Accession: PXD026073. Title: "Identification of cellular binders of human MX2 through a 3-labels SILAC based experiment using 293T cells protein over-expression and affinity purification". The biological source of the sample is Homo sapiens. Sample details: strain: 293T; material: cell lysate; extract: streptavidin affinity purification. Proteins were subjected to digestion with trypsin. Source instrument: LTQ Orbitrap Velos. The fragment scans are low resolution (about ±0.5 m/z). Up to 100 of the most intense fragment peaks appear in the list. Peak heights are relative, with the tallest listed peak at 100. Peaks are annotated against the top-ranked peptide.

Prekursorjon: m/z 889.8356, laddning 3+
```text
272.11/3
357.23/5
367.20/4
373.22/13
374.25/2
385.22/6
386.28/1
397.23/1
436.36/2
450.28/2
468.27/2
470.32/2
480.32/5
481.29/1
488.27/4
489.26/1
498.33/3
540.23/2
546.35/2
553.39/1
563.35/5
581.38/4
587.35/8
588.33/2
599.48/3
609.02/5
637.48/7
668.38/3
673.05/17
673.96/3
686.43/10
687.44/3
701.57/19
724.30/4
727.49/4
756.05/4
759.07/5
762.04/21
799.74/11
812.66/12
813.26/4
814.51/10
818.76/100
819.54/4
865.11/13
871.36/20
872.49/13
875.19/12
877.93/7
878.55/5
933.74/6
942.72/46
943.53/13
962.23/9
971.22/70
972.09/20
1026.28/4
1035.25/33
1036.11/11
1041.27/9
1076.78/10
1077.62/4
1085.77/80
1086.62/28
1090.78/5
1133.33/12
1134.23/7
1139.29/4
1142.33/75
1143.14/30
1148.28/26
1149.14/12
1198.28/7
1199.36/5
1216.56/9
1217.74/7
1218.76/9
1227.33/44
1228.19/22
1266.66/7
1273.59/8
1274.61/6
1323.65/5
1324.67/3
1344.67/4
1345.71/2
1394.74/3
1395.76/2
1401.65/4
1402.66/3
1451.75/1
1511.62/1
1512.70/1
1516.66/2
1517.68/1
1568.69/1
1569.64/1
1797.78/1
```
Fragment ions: b(3) = 272.11, a(4) = 357.23, b(4)-H2O = 367.20, y(3) = 373.22, y(3) M+1 = 374.25, b(4) = 385.22, b(4) M+1 = 386.28, b(5)-H2O = 480.32, b(5)-H2O M+1 = 481.29, y(4) = 488.27, y(4) M+1 = 489.26, b(5) = 498.33, b(6)-H2O = 581.38, y(5) = 587.35, y(5) M+1 = 588.33, b(6) = 599.48, y(10)^2 = 609.02, y(11)^2 = 637.48, y(6)-H2O = 668.38, y(6) = 686.43, y(6) M+1 = 687.44, y(12)^2 = 701.57, y(19)^3 = 724.30, b(7) = 727.49, y(13)^2 = 759.07, y(20)^3 = 762.04, y(21)^3 or y(14)-H2O^2 = 799.74, y(22)-H2O^3 = 812.66, y(22)^3 = 818.76, y(15)^2 = 865.11, y(7) = 871.36, y(7) M+1 = 872.49, y(17)-H2O^2 = 962.23, y(17)^2 = 971.22, y(18)^2 = 1035.25, b(19)^2 = 1041.27, y(19)-H2O^2 = 1076.78, y(19)^2 = 1085.77, b(20)^2 = 1090.78, y(20)-H2O^2 = 1133.33, b(21)-H2O^2 = 1139.29, y(20)^2 = 1142.33, b(21)^2 = 1148.28, y(10) = 1216.56, y(10) M+1 = 1217.74, y(22)^2 = 1227.33, b(12) = 1266.66, y(11) = 1273.59, y(11) M+1 = 1274.61, b(13) = 1394.74, b(13) M+1 = 1395.76, y(12) = 1401.65, y(12) M+1 = 1402.66, b(14) = 1451.75
Call: TIGILTKPDLVDKGTEDK[+57.0215]VVDVVR
Probability: 0.60
Next best: TIGILTKPDLVDKGTED[+57.0215]KVVDVVR (0.15); TIGILTKPDLVDKGTE[+57.0215]DKVVDVVR (0.10)
These differ only in where the modification sits.
From protein: Interferon-induced GTP-binding protein Mx1 (MX1, P20591)
Location: 242-265